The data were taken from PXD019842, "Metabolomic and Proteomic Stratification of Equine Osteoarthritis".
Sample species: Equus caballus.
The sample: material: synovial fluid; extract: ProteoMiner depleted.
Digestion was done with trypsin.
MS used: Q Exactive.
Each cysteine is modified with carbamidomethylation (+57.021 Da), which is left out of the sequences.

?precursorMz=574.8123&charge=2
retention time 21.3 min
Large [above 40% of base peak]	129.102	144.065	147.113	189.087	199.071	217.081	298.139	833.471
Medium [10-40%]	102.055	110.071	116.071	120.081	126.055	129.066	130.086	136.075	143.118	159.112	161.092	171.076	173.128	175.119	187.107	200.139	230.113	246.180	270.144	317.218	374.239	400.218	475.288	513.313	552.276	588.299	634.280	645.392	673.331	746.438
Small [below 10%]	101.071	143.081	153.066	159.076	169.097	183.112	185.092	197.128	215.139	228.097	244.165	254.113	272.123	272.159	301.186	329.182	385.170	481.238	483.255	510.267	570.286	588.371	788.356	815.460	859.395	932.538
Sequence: DTVSTGLTGAVK [99%]
Molecular formula: C48H85N13O19
Calculated mass: 1147.6085 Da
Precursor error: +1.4 ppm
Matched intensity: 60%
Backbone bonds with an ion: 10 of 11
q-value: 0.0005
From protein: Perilipin-4 (PLIN4, A0A3Q2LFC7)
Taxon: Equus caballus
Annotated peaks: 101.071 [int GA-CO], 129.066 [int GA], 129.102 [y1-H2O], 130.086 [y1-NH3], 147.113 [y1], 159.076 [int TG], 159.112 [int VS-CO], 169.097 [int VS-H2O], 187.107 [int VS], 189.087 [a2], 197.128 [int LT-H2O], 199.071 [b2-H2O], 215.139 [int LT], 217.081 [b2], 230.113 [int TGA], 246.180 [y2], 272.159 [int TGL], 298.139 [b3-H2O], 317.218 [y3], 329.182 [int GLTG], 374.239 [y4], 385.170 [b4-H2O], 475.288 [y5], 588.371 [y6], 645.392 [y7], 746.438 [y8], 815.460 [y9-H2O], 833.471 [y9], 932.538 [y10]